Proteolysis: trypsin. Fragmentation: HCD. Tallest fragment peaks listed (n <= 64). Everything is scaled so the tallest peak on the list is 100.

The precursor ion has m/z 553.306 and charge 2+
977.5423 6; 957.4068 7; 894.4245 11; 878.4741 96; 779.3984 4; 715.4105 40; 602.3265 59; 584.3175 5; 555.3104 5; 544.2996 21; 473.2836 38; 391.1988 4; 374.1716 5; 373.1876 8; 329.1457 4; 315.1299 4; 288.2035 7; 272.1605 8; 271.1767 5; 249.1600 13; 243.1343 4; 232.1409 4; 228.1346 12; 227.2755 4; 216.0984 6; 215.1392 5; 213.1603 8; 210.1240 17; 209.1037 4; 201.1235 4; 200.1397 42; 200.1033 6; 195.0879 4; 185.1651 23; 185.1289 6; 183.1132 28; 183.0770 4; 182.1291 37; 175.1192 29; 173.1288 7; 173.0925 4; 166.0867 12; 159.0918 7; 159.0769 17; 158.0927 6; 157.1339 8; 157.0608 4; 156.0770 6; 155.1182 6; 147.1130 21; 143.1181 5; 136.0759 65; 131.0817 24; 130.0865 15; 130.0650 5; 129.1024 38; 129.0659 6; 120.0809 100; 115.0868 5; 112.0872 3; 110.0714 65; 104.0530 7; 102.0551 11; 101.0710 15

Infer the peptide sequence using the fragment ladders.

The precursor at m/z 553.306, charge 2+, has a neutral mass of 1104.597 Da.

y ladder from the C-terminus, baseline water + proton = 19.018:
y1 175.1192: +156.1014 = R
y2 288.2035: +113.0843 = L/I
y4 473.2836: +185.0801 = a gap consistent with A + N, or G + Q
y5 602.3265: +129.0429 = E
y6 715.4105: +113.0840 = L/I
y7 878.4741: +163.0636 = Y
y8 977.5423: +99.0682 = V
The last y ion falls 128.06 short of MH+, which corresponds to Q

b ions in order from the N-terminus, measured from a proton (1.007):
b2 228.1346: +227.1273 = a gap consistent with A + R, or L/I + N, or Q + V
b3 391.1988: +163.0642 = Y

Reading, N- to C-terminus: QVYLE(185.0801 Da)LR (unresolved stretches are given as masses). L stands for leucine or isoleucine, which have the same mass.

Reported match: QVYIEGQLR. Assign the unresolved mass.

185.0801: GQ, 185.080 by calculation
Whole peptide: calculated 1104.593 Da, measured 1104.597.

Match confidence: secure
Assigned peaks:
175.1192 y1
288.2035 y2
473.2836 y4
602.3265 y5
715.4105 y6
878.4741 y7
977.5423 y8
228.1346 b2
391.1988 b3
158.0927 y1-NH3
271.1767 y2-NH3
584.3175 y5-H2O
210.1240 b2-H2O
373.1876 b3-H2O
374.1716 b3-NH3
101.0710 a1
200.1397 a2
544.2996 prec-H2O(2+)
215.1392 int(IE-CO)
243.1343 int(IE)
315.1299 int(EGQ)
102.0551 imm(E)
112.0872 imm(R-NH3)
136.0759 imm(Y)